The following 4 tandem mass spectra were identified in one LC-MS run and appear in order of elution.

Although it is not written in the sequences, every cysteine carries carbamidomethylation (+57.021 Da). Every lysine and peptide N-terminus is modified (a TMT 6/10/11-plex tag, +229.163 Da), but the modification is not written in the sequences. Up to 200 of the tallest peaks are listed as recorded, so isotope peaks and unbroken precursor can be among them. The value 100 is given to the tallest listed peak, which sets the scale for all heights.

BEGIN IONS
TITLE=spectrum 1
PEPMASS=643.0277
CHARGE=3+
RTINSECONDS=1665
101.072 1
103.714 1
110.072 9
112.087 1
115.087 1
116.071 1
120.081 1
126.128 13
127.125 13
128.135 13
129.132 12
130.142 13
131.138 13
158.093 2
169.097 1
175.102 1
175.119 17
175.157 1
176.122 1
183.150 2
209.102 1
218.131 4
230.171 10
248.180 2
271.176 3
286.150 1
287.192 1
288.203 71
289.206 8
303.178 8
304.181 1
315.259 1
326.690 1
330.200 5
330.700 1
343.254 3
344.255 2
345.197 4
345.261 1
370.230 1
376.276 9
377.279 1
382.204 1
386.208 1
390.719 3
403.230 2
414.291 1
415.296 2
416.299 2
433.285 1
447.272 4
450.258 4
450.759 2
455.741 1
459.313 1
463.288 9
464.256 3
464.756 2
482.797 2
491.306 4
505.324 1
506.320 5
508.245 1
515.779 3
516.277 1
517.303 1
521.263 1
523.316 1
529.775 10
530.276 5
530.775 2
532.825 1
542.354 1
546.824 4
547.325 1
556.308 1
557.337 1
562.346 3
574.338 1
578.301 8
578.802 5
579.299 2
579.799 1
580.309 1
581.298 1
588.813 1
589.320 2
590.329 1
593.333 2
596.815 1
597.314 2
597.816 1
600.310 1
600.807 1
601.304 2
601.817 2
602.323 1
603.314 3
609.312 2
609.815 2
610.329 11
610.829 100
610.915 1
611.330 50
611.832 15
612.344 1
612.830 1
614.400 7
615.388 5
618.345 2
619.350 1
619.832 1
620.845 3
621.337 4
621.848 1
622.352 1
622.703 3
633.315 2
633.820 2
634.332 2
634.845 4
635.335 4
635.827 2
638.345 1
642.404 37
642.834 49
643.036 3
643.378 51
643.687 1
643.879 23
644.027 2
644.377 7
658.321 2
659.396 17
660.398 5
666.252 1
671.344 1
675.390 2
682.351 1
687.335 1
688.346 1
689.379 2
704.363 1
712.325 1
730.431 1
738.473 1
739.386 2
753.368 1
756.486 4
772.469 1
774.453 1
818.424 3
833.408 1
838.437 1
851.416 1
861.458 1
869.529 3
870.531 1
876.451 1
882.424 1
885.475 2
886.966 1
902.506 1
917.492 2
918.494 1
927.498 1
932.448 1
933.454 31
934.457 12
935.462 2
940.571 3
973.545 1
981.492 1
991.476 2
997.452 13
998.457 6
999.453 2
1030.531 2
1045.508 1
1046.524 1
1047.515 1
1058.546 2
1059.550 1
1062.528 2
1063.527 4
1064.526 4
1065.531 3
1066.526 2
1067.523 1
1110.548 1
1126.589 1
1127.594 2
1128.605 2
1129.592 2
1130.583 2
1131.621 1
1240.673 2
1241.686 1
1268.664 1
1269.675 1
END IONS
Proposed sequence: RHEQFMPIPADK 99%
Modified residues: only the fixed ones | Molecular formula: C81[13C]8H141N21[15N]2O22S | Bonds covered: 9 of 11 | Residues whose order the peaks leave open: R1-E3
Labelled peaks:
- Imm-Q, 101.072
- Imm-H, 110.072
- Imm-R-NH3, 112.087
- Imm-F, 120.081
- reporter, 126.128
- reporter, 127.125
- reporter, 128.135
- reporter, 129.132
- reporter, 130.142
- reporter, 131.138
- whole tag, 230.171
- b3^2+, 326.690
- y4^2+, 330.200
- y4^2+ iso1, 330.700
- y1, 376.276
- y1 iso1, 377.279
- b4-NH3^2+, 382.204
- b4^2+, 390.719
- b5-NH3^2+, 455.741
- b5^2+, 464.256
- b5^2+ iso1, 464.756
- y2, 491.306
- b2-H2O, 505.324
- b6-NH3^2+, 521.263
- b6^2+, 529.775
- b6^2+ iso1, 530.276
- b6^2+ iso2, 530.775
- y3, 562.346
- b7^2+, 578.301
- b7^2+ iso1, 578.802
- b7^2+ iso2, 579.299
- b7^2+ iso3, 579.799
- b8^2+, 634.845
- b3-NH3, 635.335
- y9^2+, 638.345
- y4, 659.396
- y4 iso1, 660.398
- y5, 772.469
- y6, 869.529
- y6 iso1, 870.531
- b5, 927.498
- b6, 1058.546
- b6 iso1, 1059.550
- b8, 1268.664
- b8 iso1, 1269.675

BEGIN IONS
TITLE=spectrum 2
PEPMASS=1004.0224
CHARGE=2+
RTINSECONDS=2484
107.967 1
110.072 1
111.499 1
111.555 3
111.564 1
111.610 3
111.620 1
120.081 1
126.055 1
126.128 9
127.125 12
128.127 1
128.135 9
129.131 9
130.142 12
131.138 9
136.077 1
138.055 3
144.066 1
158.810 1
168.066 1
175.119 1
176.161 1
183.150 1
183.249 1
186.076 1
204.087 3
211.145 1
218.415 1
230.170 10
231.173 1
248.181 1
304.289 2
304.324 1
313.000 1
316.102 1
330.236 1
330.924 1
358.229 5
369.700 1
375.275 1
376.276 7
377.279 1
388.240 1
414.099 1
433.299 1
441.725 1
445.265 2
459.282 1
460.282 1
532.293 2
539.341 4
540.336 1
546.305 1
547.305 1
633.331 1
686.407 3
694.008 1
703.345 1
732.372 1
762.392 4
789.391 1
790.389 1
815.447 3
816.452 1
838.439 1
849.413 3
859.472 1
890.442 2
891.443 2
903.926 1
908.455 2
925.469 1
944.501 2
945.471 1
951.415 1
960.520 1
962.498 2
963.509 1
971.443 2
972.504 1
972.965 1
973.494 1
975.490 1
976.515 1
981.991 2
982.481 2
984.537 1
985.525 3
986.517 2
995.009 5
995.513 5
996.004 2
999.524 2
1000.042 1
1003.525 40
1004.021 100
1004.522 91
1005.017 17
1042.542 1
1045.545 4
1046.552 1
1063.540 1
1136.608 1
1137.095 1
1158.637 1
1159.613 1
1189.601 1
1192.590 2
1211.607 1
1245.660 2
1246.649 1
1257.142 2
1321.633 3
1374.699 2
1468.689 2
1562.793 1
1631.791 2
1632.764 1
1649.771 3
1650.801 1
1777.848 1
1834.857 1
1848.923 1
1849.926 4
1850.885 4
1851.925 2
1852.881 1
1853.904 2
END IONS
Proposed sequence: QSSTESITEEFYK 99%
Modified residues: only the fixed ones | Molecular formula: C83[13C]8H141N17[15N]2O31 | Bonds covered: 12 of 12 | Protein's organism: Rattus norvegicus | Residues whose order the peaks leave open: none
Labelled peaks:
- Imm-F, 120.081
- reporter, 126.128
- reporter, 127.125
- reporter, 128.127
- reporter, 128.135
- reporter, 129.131
- reporter, 130.142
- reporter, 131.138
- Imm-Y, 136.077
- whole tag, 230.170
- whole tag iso1, 231.173
- a1, 330.236
- b1, 358.229
- y1, 376.276
- y1 iso1, 377.279
- b2, 445.265
- b3, 532.293
- y2, 539.341
- b4, 633.331
- y3, 686.407
- b5, 762.392
- y4, 815.447
- y4 iso1, 816.452
- b6, 849.413
- y5, 944.501
- b7-NH3, 945.471
- b7, 962.498
- b7 iso1, 963.509
- prec-H2O^2+, 995.009
- prec-H2O^2+ iso1, 995.513
- prec^2+, 1004.021
- prec^2+ iso1, 1004.522
- prec^2+ iso2, 1005.017
- y6, 1045.545
- y6 iso1, 1046.552
- b8, 1063.540
- y7, 1158.637
- b9, 1192.590
- y8, 1245.660
- b10, 1321.633
- y9, 1374.699
- b11, 1468.689
- y11, 1562.793
- b12, 1631.791
- y12-NH3, 1632.764

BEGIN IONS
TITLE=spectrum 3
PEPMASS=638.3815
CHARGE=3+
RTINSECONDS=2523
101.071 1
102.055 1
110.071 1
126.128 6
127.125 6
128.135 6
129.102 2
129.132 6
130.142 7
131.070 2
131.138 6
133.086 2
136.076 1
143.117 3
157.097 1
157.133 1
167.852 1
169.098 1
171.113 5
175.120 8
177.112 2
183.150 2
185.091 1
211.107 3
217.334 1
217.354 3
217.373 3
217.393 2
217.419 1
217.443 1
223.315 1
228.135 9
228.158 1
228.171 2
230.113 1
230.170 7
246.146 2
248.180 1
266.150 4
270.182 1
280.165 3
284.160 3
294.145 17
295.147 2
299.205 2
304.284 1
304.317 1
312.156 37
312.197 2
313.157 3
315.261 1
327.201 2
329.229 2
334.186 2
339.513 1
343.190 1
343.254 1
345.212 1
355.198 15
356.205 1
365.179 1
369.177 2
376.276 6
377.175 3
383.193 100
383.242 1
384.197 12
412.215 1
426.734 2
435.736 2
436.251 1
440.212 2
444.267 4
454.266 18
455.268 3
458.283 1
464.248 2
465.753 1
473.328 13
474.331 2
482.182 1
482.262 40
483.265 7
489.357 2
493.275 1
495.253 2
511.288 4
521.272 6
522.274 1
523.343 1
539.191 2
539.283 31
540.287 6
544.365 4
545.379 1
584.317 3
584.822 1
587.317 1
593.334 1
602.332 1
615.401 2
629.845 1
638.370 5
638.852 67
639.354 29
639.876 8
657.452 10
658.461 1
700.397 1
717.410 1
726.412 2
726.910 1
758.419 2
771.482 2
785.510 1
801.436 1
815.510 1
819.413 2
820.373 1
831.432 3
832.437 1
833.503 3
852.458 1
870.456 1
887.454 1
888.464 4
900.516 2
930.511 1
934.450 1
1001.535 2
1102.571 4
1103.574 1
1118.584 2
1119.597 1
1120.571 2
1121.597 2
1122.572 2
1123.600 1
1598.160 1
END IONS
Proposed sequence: HYGITSPISLAAPK 90%
Modified residues: only the fixed ones | Molecular formula: C83[13C]8H147N19[15N]2O23 | Bonds covered: 11 of 13 | Residues whose order the peaks leave open: H1-G3
Labelled peaks:
- Imm-H, 110.071
- reporter, 126.128
- reporter, 127.125
- reporter, 128.135
- reporter, 129.132
- reporter, 130.142
- reporter, 131.138
- Imm-Y, 136.076
- whole tag, 230.170
- y1, 376.276
- b6-H2O^2+, 435.736
- y2, 473.328
- y2 iso1, 474.331
- b7^2+, 493.275
- y3, 544.365
- b9-H2O^2+, 584.317
- b9-H2O^2+ iso1, 584.822
- b3, 587.317
- b9^2+, 593.334
- y4, 615.401
- b4, 700.397
- b5, 801.436
- y6, 815.510
- b6-H2O, 870.456
- b6, 888.464

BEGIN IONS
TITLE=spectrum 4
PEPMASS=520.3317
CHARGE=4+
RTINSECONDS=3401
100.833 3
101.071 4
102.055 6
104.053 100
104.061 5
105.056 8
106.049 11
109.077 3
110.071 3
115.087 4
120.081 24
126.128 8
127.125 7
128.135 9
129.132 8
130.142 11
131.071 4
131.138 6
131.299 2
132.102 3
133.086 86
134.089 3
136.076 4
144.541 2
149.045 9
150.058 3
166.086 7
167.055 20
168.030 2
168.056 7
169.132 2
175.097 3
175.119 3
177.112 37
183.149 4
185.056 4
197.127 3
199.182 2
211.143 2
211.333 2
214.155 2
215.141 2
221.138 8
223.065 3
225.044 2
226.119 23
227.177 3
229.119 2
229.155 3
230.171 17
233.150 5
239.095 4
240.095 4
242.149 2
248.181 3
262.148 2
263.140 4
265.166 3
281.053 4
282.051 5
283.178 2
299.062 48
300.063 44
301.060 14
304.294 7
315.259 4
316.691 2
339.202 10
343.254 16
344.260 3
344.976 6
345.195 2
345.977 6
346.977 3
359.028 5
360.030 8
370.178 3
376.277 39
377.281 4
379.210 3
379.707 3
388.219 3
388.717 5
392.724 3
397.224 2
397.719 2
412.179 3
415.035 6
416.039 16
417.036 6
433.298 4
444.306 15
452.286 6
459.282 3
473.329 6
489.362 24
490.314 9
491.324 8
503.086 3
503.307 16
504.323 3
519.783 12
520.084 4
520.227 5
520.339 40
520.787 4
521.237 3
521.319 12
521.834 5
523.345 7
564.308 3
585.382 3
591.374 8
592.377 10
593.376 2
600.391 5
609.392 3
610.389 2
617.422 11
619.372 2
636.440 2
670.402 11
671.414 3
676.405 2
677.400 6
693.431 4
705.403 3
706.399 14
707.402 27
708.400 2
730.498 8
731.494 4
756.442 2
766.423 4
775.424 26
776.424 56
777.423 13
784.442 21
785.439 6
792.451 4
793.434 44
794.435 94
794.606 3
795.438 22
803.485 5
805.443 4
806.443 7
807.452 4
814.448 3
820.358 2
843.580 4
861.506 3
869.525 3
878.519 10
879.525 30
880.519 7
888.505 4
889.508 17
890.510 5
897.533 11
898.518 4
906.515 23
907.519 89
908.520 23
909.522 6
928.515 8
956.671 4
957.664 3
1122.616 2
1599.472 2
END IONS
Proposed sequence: ITPENLPQILLQLK 99%
Modified residues: only the fixed ones | Molecular formula: C91[13C]8H170N20[15N]2O25 | Bonds covered: 11 of 13 | Residues whose order the peaks leave open: P3-E4, P7-Q8
Labelled peaks:
- Imm-Q, 101.071
- Imm-E, 102.055
- reporter, 126.128
- reporter, 127.125
- reporter, 128.135
- reporter, 129.132
- reporter, 130.142
- reporter, 131.138
- whole tag, 230.171
- a1, 315.259
- b1, 343.254
- b1 iso1, 344.260
- y1, 376.277
- y1 iso1, 377.281
- b2, 444.306
- y2, 489.362
- b3-H2O, 523.345
- y3-NH3, 600.391
- y3, 617.422
- b4, 670.402
- y4, 730.498
- a5, 756.442
- b5-H2O, 766.423
- b5, 784.442
- b5 iso1, 785.439
- y5, 843.580
- b6-H2O, 879.525
- b6, 897.533
- y6, 956.671

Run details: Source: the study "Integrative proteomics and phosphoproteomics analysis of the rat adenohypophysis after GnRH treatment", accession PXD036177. The sample under study is from Rattus norvegicus. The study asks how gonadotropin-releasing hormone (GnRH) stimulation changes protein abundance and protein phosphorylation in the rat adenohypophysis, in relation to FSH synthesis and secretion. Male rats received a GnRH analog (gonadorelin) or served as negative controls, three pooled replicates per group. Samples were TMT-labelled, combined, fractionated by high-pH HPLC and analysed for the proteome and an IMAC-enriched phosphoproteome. Conditions of this sample: material: adenohypophysis; multiplexed conditions: negative control and GnRH (gonadorelin) treated. enzyme=trypsin. The peptide ions were fragmented by HCD; the mass spectrometer was Q Exactive HF.